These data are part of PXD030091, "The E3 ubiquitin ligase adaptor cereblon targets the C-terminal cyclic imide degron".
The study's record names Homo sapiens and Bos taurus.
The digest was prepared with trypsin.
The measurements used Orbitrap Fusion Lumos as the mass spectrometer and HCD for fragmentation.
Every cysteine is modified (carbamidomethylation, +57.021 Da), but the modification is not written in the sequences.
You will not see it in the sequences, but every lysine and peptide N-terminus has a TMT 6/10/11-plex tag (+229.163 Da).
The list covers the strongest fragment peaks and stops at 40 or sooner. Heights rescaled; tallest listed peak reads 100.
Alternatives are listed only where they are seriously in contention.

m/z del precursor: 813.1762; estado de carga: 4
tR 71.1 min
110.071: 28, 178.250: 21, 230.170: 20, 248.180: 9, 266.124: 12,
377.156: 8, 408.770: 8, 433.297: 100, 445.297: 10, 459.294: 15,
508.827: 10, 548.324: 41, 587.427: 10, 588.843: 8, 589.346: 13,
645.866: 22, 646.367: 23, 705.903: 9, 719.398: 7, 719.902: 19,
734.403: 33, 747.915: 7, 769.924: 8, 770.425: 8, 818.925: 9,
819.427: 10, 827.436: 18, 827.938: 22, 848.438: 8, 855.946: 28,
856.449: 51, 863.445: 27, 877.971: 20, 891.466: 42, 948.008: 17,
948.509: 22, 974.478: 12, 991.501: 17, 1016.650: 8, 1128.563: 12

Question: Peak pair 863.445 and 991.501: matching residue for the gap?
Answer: Gap 128.056: glutamine (Q), residue mass 128.059.

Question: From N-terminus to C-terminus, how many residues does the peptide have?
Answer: A total of 22 residues.

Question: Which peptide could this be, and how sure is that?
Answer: KTQTVCNFTDGALVQHQEWDGK
Probability correct: 99%

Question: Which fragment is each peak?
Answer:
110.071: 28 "H immonium", 178.250: 21 "?", 230.170: 20 "intact tag", 248.180: 9 "?", 266.124: 12 "int QH",
377.156: 8 "?", 408.770: 8 "b3++", 433.297: 100 "y2+", 445.297: 10 "?", 459.294: 15 "b4++",
508.827: 10 "b5++", 548.324: 41 "y3+", 587.427: 10 "b1+", 588.843: 8 "b6++", 589.346: 13 "?",
645.866: 22 "b7++", 646.367: 23 "b7++ isotope", 705.903: 9 "?", 719.398: 7 "b8++", 719.902: 19 "?",
734.403: 33 "y4+", 747.915: 7 "?", 769.924: 8 "b9++", 770.425: 8 "b9++ isotope", 818.925: 9 "b10-NH3++",
819.427: 10 "b10-NH3++ isotope", 827.436: 18 "b10++", 827.938: 22 "b10++ isotope", 848.438: 8 "?", 855.946: 28 "b11++",
856.449: 51 "b11++ isotope", 863.445: 27 "y5+", 877.971: 20 "?", 891.466: 42 "b12++", 948.008: 17 "b13++",
948.509: 22 "b13++ isotope", 974.478: 12 "y6-NH3+", 991.501: 17 "y6+", 1016.650: 8 "b5+", 1128.563: 12 "y7+"

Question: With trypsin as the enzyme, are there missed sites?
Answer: Missed cleavage count: 1; located after K1.

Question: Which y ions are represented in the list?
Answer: y2, y3, y4, y5, y6 and y7.

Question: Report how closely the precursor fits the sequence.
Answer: The computed m/z is 813.1787; the error is therefore -3.1 ppm.